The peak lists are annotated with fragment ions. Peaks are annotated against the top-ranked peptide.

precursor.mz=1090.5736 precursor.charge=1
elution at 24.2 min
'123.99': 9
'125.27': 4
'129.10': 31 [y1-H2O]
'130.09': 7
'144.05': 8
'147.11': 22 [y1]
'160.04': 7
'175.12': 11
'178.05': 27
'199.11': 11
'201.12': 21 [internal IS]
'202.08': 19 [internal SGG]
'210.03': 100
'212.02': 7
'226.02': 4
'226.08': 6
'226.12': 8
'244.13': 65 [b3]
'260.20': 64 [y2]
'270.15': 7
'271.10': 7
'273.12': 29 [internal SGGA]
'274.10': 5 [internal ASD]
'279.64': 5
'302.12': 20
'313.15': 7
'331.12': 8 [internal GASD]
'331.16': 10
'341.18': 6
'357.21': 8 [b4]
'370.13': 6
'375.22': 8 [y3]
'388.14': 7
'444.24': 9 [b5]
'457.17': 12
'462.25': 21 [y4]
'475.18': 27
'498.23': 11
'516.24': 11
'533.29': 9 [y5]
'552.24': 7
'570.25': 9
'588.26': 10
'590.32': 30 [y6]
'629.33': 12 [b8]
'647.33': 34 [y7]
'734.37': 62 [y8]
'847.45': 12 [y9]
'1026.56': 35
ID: SGVISGGASDLK 0.99
Calculated mass: 1089.5666 Da
Mass error: -0.3 ppm
Matched intensity: 54%
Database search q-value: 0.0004
Taxon: Mus musculus
Neutral mass: 1089.566 Da
Residues whose order the peaks leave open: S1-V3

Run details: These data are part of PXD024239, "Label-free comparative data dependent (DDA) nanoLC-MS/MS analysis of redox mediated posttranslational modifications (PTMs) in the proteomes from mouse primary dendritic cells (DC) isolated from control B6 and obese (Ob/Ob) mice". Species: Mus musculus. Splenic dendritic cells (Flt3-L expanded) lysed; reduced (TCEP), alkylated (iodoacetamide), digested with Lys-C, trypsin and Glu-C; C18 desalted. Easy nLC 1000, 120 min gradient, Q Exactive HF positive DDA top15 HCD; technical duplicates. Digestion was done with trypsin. Note that the instrument was Q Exactive HF.